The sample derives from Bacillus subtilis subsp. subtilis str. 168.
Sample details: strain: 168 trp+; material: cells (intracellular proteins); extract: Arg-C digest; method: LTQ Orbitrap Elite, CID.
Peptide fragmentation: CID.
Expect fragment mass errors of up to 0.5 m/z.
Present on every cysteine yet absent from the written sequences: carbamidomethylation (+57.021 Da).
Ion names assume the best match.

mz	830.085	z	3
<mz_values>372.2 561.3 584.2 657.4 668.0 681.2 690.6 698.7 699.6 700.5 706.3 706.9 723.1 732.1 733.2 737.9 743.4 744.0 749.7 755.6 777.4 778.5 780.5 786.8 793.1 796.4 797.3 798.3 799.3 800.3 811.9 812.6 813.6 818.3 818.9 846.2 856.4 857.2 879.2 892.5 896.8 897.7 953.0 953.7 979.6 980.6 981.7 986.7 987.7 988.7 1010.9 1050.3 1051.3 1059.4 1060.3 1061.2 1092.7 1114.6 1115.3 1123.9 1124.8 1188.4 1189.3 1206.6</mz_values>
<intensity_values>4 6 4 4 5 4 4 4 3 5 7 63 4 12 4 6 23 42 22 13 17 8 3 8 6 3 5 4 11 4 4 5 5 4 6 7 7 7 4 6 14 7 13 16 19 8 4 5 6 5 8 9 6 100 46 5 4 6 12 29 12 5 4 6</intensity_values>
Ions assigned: {"561.3": "y5", "777.4": "y7 +SE", "892.5": "y8 +D", "979.6": "y9 +S", "1092.7": "y10 +I", "1206.6": "y11 +N", "668.0": "y12 2+ +K", "732.1": "y13 2+ +K", "846.2": "y15 2+ +VE", "896.8": "y16 2+ +T", "953.0": "y17 2+ +L", "1010.9": "y18 2+ +D", "1059.4": "y19 2+ +P", "1123.9": "y20 2+ +E", "749.7": "y20 3+", "1188.4": "y21 2+ +E", "372.2": "b3 +LEE", "584.2": "b5 +PD", "755.6": "b13 2+", "799.3": "b14 2+ +S", "743.4": "b20 3+", "1050.3": "y19-H2O 2+", "780.5": "b7-H2O", "778.5": "y7 iso1", "980.6": "y9 iso1"}
Leading candidate: LEEPDLTVEKKNISDSEAEVSR
Confidence: secure, 99%
Monoisotopic mass: 2487.2340 Da
Explained intensity: 50%
Bonds covered: 16 of 21
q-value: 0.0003
Taxon: Bacillus subtilis
Precursor neutral mass: 2487.233 Da
Residues the ladder does not order: V8-E9, S16-E17, A18-V20, S21-R22